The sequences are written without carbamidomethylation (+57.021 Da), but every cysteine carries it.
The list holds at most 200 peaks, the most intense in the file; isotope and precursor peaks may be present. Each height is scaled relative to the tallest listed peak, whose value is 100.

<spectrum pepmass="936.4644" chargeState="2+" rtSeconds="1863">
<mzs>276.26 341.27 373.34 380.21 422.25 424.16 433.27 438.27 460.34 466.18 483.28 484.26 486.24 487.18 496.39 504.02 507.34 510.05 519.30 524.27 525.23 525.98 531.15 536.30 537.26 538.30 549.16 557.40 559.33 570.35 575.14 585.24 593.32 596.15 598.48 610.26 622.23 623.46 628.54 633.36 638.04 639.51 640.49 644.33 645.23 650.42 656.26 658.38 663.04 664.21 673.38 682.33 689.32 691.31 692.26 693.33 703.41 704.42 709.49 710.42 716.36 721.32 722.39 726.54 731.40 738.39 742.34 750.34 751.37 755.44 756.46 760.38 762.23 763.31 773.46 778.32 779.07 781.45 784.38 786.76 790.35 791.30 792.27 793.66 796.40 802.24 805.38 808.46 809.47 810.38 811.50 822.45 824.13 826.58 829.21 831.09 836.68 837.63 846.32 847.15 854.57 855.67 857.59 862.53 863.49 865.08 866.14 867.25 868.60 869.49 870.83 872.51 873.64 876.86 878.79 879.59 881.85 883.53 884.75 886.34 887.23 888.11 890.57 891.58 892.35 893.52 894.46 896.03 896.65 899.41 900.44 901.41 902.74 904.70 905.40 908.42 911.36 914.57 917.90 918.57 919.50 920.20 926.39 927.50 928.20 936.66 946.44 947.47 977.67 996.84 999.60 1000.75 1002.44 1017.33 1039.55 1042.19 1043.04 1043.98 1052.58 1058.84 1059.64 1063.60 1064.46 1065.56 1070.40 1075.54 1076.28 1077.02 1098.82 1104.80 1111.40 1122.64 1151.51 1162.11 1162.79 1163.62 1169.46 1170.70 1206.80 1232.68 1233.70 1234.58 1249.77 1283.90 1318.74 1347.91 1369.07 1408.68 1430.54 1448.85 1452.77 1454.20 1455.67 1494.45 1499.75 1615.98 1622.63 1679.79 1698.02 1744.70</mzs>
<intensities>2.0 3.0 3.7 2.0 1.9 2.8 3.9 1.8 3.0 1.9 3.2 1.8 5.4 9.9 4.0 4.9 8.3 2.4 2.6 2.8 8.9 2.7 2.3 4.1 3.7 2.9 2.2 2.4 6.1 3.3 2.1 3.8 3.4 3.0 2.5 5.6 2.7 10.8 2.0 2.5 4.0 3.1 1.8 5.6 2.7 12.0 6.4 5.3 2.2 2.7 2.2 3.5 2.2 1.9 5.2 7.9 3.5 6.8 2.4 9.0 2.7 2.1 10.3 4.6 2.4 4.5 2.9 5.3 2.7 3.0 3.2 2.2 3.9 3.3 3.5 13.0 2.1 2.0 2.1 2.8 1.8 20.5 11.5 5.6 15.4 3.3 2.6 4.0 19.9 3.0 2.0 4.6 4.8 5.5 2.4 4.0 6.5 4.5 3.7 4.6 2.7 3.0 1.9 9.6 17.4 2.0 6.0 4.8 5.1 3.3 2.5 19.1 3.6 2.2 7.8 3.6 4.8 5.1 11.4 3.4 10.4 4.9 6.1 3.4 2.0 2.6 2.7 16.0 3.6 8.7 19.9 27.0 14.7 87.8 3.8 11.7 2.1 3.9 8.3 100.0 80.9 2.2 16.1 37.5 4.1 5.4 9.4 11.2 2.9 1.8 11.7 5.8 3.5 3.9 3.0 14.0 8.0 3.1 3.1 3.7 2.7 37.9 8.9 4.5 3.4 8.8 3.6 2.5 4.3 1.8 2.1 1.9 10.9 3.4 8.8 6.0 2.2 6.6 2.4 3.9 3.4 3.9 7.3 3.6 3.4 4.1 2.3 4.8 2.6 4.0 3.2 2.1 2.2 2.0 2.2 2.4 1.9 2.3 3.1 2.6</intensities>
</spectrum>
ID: TGQHTNAVHGFVSM(ox)LTR 0.99
Calculated monoisotopic mass: 1870.9108 Da
Share of listed intensity explained: 28%
Backbone bonds with an ion: 9 of 16
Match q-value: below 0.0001
Species: Cutibacterium granulosum
Fragment ions:
918.57: a9
1063.60: y9
927.50: precursor-H2O^2
791.30: b8-H2O
809.47: b8
926.39: y8
908.42: y8-H2O
792.27: b8-H2O isotope
623.46: y5
722.39: y6
946.44: b9
710.42: b7
525.23: b5
1064.46: y9 isotope
1162.79: y10
507.34: b5-H2O
693.33: b7-NH3
1249.77: b12
1163.62: y10 isotope
536.30: y4
1448.85: y13
1232.68: b12-NH3
1318.74: b13-H2O
810.38: b8 isotope
424.16: b4
622.23: b6-NH3
276.26: y2

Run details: The sample was prepared from Cutibacterium granulosum DSM 20700. The digesting enzyme was trypsin. Recorded with CID fragmentation (instrument: Orbitrap Fusion Lumos). Low-resolution MS/MS; allow 0.5 m/z on fragment masses.